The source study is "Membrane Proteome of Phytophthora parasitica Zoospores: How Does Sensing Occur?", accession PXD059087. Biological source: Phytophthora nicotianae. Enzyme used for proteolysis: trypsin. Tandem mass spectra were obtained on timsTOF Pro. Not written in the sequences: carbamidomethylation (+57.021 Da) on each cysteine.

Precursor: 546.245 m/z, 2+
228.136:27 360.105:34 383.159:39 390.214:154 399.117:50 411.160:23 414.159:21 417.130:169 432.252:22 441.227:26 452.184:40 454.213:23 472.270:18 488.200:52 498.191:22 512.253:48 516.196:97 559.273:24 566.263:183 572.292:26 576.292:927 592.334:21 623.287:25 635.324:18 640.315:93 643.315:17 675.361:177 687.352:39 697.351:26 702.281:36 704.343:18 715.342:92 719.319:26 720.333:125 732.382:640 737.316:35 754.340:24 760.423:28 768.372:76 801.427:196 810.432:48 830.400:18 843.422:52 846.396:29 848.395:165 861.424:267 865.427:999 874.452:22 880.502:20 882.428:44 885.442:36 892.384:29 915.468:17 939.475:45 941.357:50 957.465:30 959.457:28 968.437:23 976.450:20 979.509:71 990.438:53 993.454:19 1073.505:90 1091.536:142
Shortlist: {"DDEGVWSQR": "99%"}
Modifications: none
Chemical formula: C45H66N14O18
Calculated mass: 1090.4680 Da
Intensity explained: 45%
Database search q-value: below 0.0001
Protein match: Ubiquitin-like domain-containing protein (AM587_10008072, W2JEM1)
Taxon: Phytophthora nicotianae
Precursor neutral mass: 1090.475 Da
Order not fixed by the main ion series: S7-R9
Ions assigned:
228.136 27 unassigned
360.105 34 b3
383.159 39 unassigned
390.214 154 y3
399.117 50 b4-H2O
411.160 23 unassigned
414.159 21 unassigned
417.130 169 b4
432.252 22 unassigned
441.227 26 unassigned
452.184 40 unassigned
454.213 23 unassigned
472.270 18 unassigned
488.200 52 a5
498.191 22 b5-H2O
512.253 48 unassigned
516.196 97 b5
559.273 24 unassigned
566.263 183 unassigned
572.292 26 unassigned
576.292 927 y4
592.334 21 unassigned
623.287 25 unassigned
635.324 18 unassigned
640.315 93 unassigned
643.315 17 unassigned
675.361 177 y5
687.352 39 unassigned
697.351 26 unassigned
702.281 36 b6
704.343 18 unassigned
715.342 92 unassigned
719.319 26 unassigned
720.333 125 unassigned
732.382 640 y6
737.316 35 unassigned
754.340 24 unassigned
760.423 28 unassigned
768.372 76 unassigned
801.427 196 unassigned
810.432 48 unassigned
830.400 18 unassigned
843.422 52 y7-H2O
846.396 29 unassigned
848.395 165 unassigned
861.424 267 y7
865.427 999 unassigned
874.452 22 unassigned
880.502 20 unassigned
882.428 44 unassigned
885.442 36 unassigned
892.384 29 unassigned
915.468 17 unassigned
939.475 45 unassigned
941.357 50 unassigned
957.465 30 unassigned
959.457 28 unassigned
968.437 23 unassigned
976.450 20 y8
979.509 71 unassigned
990.438 53 unassigned
993.454 19 unassigned
1073.505 90 unassigned
1091.536 142 unassigned